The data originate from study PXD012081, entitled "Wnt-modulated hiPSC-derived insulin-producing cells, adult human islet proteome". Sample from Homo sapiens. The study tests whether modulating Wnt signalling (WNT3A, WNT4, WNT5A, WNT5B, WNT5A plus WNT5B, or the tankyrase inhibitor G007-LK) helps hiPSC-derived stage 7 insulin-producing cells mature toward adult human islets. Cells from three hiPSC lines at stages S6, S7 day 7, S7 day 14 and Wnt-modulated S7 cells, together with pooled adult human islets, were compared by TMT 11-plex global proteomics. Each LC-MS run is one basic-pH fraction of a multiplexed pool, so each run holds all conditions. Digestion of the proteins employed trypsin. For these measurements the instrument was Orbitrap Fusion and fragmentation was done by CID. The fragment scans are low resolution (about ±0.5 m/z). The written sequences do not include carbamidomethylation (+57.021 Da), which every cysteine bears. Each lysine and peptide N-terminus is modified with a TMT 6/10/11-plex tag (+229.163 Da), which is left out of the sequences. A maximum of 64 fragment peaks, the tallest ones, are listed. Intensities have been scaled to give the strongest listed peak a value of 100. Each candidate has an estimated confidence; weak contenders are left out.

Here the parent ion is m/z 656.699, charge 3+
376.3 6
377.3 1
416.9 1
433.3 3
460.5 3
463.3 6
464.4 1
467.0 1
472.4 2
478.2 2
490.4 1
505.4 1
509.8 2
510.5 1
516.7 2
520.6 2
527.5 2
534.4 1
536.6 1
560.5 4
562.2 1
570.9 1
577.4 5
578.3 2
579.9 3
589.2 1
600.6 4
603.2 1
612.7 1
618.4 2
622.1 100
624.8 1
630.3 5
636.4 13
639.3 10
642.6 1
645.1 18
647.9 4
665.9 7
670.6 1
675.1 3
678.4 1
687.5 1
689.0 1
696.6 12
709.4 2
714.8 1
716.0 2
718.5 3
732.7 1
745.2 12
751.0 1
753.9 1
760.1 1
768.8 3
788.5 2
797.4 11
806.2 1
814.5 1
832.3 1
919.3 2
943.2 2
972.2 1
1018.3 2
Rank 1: DNSFLIVTGNTGSGK
Match confidence: fairly high, 90%
Alternative assignments: n/a
Modified residues: only the fixed ones
Explained intensity: 12%
Cleavages seen: 4 of 14
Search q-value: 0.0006
Protein: Probable ATP-dependent RNA helicase DHX40 (DHX40, Q8IX18)
Taxon: Homo sapiens
Residues whose order the peaks leave open: D1-V7, T8-T11, G12-S13
Explained peaks: 376.3 -> y1, 433.3 -> y2, 577.4 -> y4, 509.8 -> b7²⁺, 696.6 -> b11²⁺, 579.9 -> b9-H2O²⁺, 716.0 -> b12-H2O²⁺, 377.3 -> y1 isotope, 578.3 -> y4 isotope